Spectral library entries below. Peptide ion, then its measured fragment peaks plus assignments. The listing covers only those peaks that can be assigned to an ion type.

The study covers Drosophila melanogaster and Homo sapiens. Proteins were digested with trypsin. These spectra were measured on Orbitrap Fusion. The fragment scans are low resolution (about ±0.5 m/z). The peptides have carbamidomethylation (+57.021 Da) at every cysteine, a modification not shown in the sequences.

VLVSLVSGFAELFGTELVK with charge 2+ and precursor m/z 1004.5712
1398.71   13 y13 isotope;
1397.61   71 y13;
1310.58   37 y12;
1253.50   18 y11;
1107.39   49 y10 isotope;
1106.50   86 y10;
1036.32   16 y9 isotope;
1035.47   25 y9;
793.23   45 y7;
646.25   63 y6;
594.26   13 b6-NH3;
589.33   22 y5;
513.17   24 b5 isotope;
512.17   95 b5;
494.21   31 b5-H2O;
470.23   15 y4-H2O;
399.03   56 b4;
381.20   58 b4-H2O;
371.17   24 a4;
312.18   36 b3;
213.16   100 b2;
185.14   33 a2;
147.05   24 y1
P(correct): 99%

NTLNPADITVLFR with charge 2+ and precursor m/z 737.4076
1146.48   19 y10 isotope;
1145.49   32 y10;
1128.51   3 y10-NH3;
1032.46   44 y9 isotope;
1031.47   100 y9;
1014.44   4 y9-NH3;
935.46   5 y8 isotope;
934.48   10 y8;
864.40   5 y7 isotope;
863.38   13 y7;
749.36   5 y6 isotope;
748.36   16 y6;
635.34   13 y5;
573.37   3 y10^2+;
534.25   6 y4;
516.41   20 y9^2+;
444.24   3 b4 isotope;
443.21   8 b4;
435.16   6 y3;
425.13   6 b4-H2O;
329.17   17 b3;
322.18   6 y2;
311.17   15 b3-H2O;
301.17   3 a3;
216.06   35 b2;
198.10   11 b2-H2O;
188.10   16 a2;
175.13   9 y1;
120.12   7 immonium F
P(correct): 99%

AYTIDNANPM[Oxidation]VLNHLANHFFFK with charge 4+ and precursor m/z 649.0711
1073.11   16 y18^2+;
923.05   21 y15^2+;
911.34   13 y7 isotope;
910.31   24 y7;
866.09   100 y14^2+;
817.52   18 y13^2+;
744.01   44 y12^2+;
731.28   17 b7-H2O;
694.50   14 y11^2+;
588.24   12 y4;
577.87   82 y14^3+;
571.33   13 y4-NH3;
441.25   17 y3;
336.12   16 b3;
318.16   13 b3-H2O;
294.19   16 y2;
235.12   35 b2;
207.12   89 a2;
147.13   16 y1;
136.07   88 immonium Y;
129.13   17 y1-H2O;
120.07   23 immonium F
P(correct): 99%

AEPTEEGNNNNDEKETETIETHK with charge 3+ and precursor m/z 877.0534
1215.34   7 y21^2+;
1166.79   15 y20^2+;
1115.89   10 y19^2+;
1051.41   14 y18^2+;
987.10   14 y17^2+;
958.64   12 y8 or y16^2+;
901.77   10 y15^2+;
810.49   100 y21^3+ or b8-H2O;
367.22   5 y3-H2O;
284.14   6 y2;
201.13   10 b2;
173.12   14 a2;
147.23   6 y1;
128.99   9 y1-H2O
P(correct): 99%

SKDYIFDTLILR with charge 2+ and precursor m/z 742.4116
1269.59   16 y10 isotope;
1268.58   25 y10;
1153.53   31 y9;
991.40   20 y8 isotope;
990.49   36 y8;
953.45   19 b8-NH3;
878.34   45 y7 isotope;
877.38   100 y7;
860.42   27 y7-NH3;
730.42   29 y6;
615.35   41 y5;
607.21   19 b5;
589.28   21 b5-H2O;
494.19   17 b4;
466.09   18 a4;
331.15   38 b3;
216.13   38 b2;
199.06   23 b2-NH3;
175.13   28 y1;
136.12   88 immonium Y;
120.08   47 immonium F
P(correct): 99%

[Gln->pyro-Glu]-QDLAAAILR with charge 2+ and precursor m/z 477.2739
727.40   4 y7;
615.35   9 y6 isotope;
614.33   46 y6;
544.27   20 y5 isotope;
543.25   100 y5;
483.18   2 b5 isotope;
482.16   15 b5;
473.24   18 y4 isotope;
472.22   86 y4;
468.31   2 precursor-H2O^2+;
412.15   6 b4 isotope;
411.15   39 b4;
402.16   7 y3 isotope;
401.24   34 y3;
340.09   55 b3;
312.02   14 a3;
288.18   27 y2;
271.13   12 y2-NH3;
227.08   7 b2;
175.09   28 y1;
157.10   7 y1-H2O
P(correct): 99%